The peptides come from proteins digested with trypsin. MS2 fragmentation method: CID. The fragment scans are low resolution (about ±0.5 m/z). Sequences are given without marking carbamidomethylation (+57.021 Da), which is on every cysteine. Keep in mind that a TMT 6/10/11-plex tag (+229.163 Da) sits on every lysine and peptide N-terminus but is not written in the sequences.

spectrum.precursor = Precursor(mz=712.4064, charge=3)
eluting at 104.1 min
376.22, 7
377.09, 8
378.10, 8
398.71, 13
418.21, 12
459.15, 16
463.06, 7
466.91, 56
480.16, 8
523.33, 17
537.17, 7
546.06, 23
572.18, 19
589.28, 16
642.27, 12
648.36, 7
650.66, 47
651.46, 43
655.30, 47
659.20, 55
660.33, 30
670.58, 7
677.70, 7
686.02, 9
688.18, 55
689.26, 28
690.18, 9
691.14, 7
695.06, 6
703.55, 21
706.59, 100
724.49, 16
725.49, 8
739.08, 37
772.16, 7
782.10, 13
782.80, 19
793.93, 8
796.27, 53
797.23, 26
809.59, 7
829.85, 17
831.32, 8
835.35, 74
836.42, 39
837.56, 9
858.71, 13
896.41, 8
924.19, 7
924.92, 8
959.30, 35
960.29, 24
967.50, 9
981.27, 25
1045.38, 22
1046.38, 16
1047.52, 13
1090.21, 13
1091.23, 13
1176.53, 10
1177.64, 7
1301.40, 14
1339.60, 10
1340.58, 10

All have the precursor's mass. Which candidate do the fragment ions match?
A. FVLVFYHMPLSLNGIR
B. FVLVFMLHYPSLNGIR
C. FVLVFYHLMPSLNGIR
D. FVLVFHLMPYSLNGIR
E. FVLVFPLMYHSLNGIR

Result: E, FVLVFPLMYHSLNGIR.

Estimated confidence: very strong
Peak identities: 459.15 (y4+); 572.18 (y5+); 659.20 (y6+); 796.27 (y7+); 398.71 (y7++); 959.30 (y8+); 480.16 (y8++); 546.06 (y9++); 650.66 (y11++); 724.49 (y12++); 377.09 (b1+); 589.28 (b3+); 688.18 (b4+); 835.35 (b5+); 1045.38 (b7+); 523.33 (b7++); 1176.53 (b8+); 1339.60 (b9+); 739.08 (b10++); 782.80 (b11++); 896.41 (b13++); 924.92 (b14++); 981.27 (b15++); 829.85 (b12-H2O++); 706.59 (p-H2O+++); 689.26 (b4+ isotope); 797.23 (y7+ isotope); 836.42 (b5+ isotope); 960.29 (y8+ isotope); 1046.38 (b7+ isotope); 1177.64 (b8+ isotope); 1340.58 (b9+ isotope)